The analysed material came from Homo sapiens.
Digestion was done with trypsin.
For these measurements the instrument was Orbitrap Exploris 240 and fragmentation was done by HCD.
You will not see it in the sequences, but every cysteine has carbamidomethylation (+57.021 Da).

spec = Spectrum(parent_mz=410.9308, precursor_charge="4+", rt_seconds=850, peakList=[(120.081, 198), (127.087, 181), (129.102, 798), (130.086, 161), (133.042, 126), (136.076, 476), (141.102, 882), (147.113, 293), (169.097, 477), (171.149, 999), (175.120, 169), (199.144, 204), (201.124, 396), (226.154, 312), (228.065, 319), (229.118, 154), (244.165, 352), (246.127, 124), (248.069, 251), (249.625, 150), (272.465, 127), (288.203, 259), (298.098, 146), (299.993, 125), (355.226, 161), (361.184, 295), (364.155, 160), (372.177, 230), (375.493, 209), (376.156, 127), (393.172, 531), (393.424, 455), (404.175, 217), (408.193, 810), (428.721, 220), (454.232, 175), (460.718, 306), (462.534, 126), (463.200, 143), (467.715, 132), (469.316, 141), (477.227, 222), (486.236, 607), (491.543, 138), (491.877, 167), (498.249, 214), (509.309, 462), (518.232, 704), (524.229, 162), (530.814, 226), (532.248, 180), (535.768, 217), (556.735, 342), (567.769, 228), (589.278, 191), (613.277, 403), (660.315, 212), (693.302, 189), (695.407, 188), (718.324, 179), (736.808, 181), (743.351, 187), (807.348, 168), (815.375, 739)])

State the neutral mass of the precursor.
Neutral mass: 1639.694 Da; formula: (m/z − 1.00728) × 4.

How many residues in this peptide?
Its length is 14 residues.

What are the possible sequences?
1. APSCICHPGYHGER 0.99

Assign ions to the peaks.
{"133.042": "immonium C(cam)", "136.076": "immonium Y", "141.102": "a2", "169.097": "b2", "175.120": "y1", "249.625": "y4++", "272.465": "y7+++", "361.184": "y3", "393.172": "y13++++", "393.424": "y13++++ M+1", "408.193": "y7++", "462.534": "y11+++", "467.715": "y8-H2O++", "491.543": "y12+++", "491.877": "y12+++ M+1", "498.249": "y4", "556.735": "y9++", "613.277": "y10++", "693.302": "y11++", "718.324": "y6", "736.808": "y12++", "815.375": "y7"}